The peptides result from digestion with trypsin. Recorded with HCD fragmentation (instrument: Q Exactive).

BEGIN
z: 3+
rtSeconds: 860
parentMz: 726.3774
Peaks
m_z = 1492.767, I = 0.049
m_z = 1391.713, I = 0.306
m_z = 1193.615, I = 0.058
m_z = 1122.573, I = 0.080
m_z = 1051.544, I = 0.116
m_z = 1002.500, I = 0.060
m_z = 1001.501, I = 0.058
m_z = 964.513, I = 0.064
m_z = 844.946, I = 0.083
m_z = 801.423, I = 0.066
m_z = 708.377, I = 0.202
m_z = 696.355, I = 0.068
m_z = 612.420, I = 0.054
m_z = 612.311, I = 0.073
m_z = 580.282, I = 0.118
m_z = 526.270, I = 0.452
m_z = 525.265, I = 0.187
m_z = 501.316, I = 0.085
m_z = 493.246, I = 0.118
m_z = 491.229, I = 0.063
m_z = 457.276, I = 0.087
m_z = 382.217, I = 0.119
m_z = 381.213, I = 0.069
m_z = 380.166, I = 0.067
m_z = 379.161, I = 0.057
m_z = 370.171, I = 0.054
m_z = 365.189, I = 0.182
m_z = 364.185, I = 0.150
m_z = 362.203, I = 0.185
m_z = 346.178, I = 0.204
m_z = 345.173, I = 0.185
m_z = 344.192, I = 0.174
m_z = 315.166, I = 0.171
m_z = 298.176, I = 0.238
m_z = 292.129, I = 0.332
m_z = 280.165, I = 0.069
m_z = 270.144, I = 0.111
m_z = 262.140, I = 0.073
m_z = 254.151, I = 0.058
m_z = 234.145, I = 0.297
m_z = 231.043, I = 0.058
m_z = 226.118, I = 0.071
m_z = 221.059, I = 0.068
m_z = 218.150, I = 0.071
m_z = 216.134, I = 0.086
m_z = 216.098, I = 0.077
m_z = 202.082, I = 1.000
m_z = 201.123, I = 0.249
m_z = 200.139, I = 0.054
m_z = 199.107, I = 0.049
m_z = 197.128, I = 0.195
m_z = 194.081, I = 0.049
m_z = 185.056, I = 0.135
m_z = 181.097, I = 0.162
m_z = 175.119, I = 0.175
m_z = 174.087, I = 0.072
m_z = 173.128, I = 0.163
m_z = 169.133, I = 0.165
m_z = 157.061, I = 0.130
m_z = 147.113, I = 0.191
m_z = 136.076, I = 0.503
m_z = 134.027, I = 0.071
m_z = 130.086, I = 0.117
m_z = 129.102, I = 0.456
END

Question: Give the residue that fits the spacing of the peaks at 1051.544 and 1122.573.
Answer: Between the peaks lies a gap of 71.029, matching alanine (A), for which the residue mass is 71.037.

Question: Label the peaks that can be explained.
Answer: y1 (147.113) | y4 (501.316) | y9 (964.513) | y10 (1051.544) | y10 2+ (526.270) | y11 (1122.573) | y12 (1193.615) | y14 (1391.713) | y14 2+ (696.355) | y15 (1492.767) | y17 2+ (844.946) | b2 (202.082) | b3 (315.166) | y1-H2O (129.102) | y1-NH3 (130.086) | b2-NH3 (185.056) | a2 (174.087) | internal PTA (270.144) | internal PVT-H2O (280.165) | internal PVT (298.176)

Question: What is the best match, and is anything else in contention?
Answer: SNISSPVTPTAASSSSTTPTRK (high)

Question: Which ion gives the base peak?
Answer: Ion b2 is the peak at m/z 202.082: the first 2 residues (SN), charge 1+.

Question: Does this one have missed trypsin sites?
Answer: Yes: after R21 (1 in all).

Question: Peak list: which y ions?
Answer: y1, y4, y9, y10, y11, y12, y14, y15 and y17.